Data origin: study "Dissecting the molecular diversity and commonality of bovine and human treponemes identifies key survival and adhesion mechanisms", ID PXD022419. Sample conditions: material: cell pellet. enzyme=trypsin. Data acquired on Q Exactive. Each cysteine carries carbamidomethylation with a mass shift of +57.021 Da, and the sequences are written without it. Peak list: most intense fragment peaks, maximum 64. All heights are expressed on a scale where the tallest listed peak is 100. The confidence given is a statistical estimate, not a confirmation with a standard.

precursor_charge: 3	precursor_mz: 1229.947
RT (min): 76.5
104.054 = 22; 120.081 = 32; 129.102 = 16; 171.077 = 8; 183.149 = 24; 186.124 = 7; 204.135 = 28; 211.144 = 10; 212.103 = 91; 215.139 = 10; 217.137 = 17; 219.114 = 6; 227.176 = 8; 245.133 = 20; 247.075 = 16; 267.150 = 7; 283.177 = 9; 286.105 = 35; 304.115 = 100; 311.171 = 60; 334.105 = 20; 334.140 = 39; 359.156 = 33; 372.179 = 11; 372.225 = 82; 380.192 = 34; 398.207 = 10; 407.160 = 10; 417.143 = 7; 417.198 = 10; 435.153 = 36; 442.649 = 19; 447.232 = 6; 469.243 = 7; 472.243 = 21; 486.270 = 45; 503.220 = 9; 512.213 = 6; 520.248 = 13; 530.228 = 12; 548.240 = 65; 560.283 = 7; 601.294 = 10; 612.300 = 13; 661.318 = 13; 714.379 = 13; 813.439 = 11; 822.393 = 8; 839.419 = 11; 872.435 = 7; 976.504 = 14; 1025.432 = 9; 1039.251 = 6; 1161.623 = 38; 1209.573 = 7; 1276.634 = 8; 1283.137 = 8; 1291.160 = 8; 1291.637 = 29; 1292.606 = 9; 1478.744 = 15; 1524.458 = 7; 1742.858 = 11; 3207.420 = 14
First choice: TSDMLIFADIPNVSVDNIYTTTDGKYVLDNPAGK
Certainty: good, 90%
Other possibilities: none close
Mods: none
Calculated monoisotopic mass: 3686.8026 Da
Explained intensity: 75%
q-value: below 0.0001
Precursor neutral mass: 3686.819 Da
Stretches of unproven order: T1-D3, F7-I10, P11-I18, Y19-T20, G24-K25, P31-A32, G33-K34
Annotation:
104.054 = 22 (imm(M)); 120.081 = 32 (imm(F)); 129.102 = 16 (y1-H2O); 171.077 = 8 (b2-H2O); 183.149 = 24 (internal-IP-CO); 186.124 = 7 (y2-H2O); 204.135 = 28 (y2); 211.144 = 10 (internal-IP); 212.103 = 91 (internal-PN); 215.139 = 10 (?); 217.137 = 17 (internal-ML-CO); 219.114 = 6 (internal-FA); 227.176 = 8 (internal-LI); 245.133 = 20 (internal-ML); 247.075 = 16 (internal-DM); 267.150 = 7 (?); 283.177 = 9 (?); 286.105 = 35 (b3-H2O); 304.115 = 100 (b3); 311.171 = 60 (internal-PNV); 334.105 = 20 (internal-SDM); 334.140 = 39 (internal-FAD); 359.156 = 33 (?); 372.179 = 11 (?); 372.225 = 82 (y4); 380.192 = 34 (?); 398.207 = 10 (?); 407.160 = 10 (a4); 417.143 = 7 (b4-H2O); 417.198 = 10 (?); 435.153 = 36 (b4); 442.649 = 19 (?); 447.232 = 6 (?); 469.243 = 7 (y5-NH3); 472.243 = 21 (?); 486.270 = 45 (y5); 503.220 = 9 (?); 512.213 = 6 (?); 520.248 = 13 (?); 530.228 = 12 (b5-H2O); 548.240 = 65 (b5); 560.283 = 7 (?); 601.294 = 10 (y6); 612.300 = 13 (internal-PNVSVD); 661.318 = 13 (b6); 714.379 = 13 (y7); 813.439 = 11 (y8); 822.393 = 8 (?); 839.419 = 11 (?); 872.435 = 7 (?); 976.504 = 14 (y9); 1025.432 = 9 (?); 1039.251 = 6 (?); 1161.623 = 38 (y11); 1209.573 = 7 (?); 1276.634 = 8 (y12); 1283.137 = 8 (?); 1291.160 = 8 (y24(2+)); 1291.637 = 29 (?); 1292.606 = 9 (?); 1478.744 = 15 (y14); 1524.458 = 7 (?); 1742.858 = 11 (y16); 3207.420 = 14 (?)